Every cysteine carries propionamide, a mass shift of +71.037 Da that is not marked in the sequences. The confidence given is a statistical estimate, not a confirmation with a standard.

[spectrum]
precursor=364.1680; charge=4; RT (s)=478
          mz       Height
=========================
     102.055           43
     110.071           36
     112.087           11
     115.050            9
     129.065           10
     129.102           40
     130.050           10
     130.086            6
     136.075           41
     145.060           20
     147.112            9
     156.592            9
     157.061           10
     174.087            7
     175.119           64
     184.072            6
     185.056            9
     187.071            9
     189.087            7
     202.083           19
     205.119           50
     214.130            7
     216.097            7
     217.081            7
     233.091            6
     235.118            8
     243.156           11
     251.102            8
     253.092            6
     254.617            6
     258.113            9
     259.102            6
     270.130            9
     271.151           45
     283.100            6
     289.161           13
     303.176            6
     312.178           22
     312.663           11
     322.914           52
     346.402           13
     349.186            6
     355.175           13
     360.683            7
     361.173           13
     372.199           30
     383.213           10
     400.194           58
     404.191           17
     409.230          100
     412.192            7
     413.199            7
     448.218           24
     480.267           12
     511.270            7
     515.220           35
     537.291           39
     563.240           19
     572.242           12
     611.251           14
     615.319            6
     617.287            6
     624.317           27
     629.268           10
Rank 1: RGGEDGGSNSGAPHR 0.99
Modified residues: none | Monoisotopic mass: 1452.6454 Da | Error: -1.7 ppm | Bond coverage: 12 of 14 | Taxon: Bos taurus | Order not shown by the fragments: R1-G2, S8-N9
Labelled peaks:
175.119 y1
312.178 y2
156.592 y2++
409.230 y3
205.119 y3++
480.267 y4
537.291 y5
624.317 y6
312.663 y6++
413.199 y8++
214.130 b2
271.151 b3
400.194 b4
515.220 b5
258.113 b5++
572.242 b6
629.268 b7
360.683 y7-H2O++
361.173 y7-NH3++
611.251 b7-H2O
243.156 a3
372.199 a4
115.050 int. GG
129.065 int. GA
145.060 int. GS
174.087 int. SN-CO
184.072 int. SN-H2O
187.071 int. GE
202.083 int. SN
216.097 int. SGA
235.118 int. PH
259.102 int. GSN
102.055 imm E
110.071 imm H
112.087 imm R-NH3

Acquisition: Species sampled: Bos taurus. Recorded for this sample: strain: German Holstein; material: kidney cortex and medulla; medium: total mixed ration, 15% crude protein. The protease here was trypsin. MS instrument: Q Exactive HF.